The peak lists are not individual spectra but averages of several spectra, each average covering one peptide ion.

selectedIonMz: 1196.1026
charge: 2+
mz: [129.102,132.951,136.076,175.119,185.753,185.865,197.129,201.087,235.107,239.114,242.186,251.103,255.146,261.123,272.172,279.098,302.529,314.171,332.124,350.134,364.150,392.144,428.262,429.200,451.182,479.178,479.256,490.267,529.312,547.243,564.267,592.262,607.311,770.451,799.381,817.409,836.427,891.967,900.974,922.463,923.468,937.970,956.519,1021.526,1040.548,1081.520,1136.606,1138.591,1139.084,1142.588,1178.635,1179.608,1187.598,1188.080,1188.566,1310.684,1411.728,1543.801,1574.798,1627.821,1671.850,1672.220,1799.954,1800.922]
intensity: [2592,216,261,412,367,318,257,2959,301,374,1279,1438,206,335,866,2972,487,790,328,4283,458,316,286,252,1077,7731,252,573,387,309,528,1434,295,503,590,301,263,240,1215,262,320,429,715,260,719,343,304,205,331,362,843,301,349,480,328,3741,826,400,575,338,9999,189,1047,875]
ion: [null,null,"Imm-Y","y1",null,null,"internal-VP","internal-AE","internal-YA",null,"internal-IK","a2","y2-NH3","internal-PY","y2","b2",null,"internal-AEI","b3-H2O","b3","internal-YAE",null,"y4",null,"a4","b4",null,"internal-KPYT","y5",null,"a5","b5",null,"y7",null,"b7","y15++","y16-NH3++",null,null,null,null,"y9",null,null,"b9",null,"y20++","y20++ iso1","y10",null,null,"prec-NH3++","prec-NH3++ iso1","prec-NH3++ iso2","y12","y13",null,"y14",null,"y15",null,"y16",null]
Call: DYAEIKPYTPAWGEQITGVPR (confident, 99%)
Mods: none | Monoisotopic mass: 2390.1907 Da | Bond coverage: 16 of 20 | From protein: Respiratory nitrate reductase 2 alpha chain (narZ, P19319) | Position in protein: 495-515 | Taxon: Escherichia coli

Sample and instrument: In terms of species, the sample is from Escherichia coli. Ions fragmented via HCD.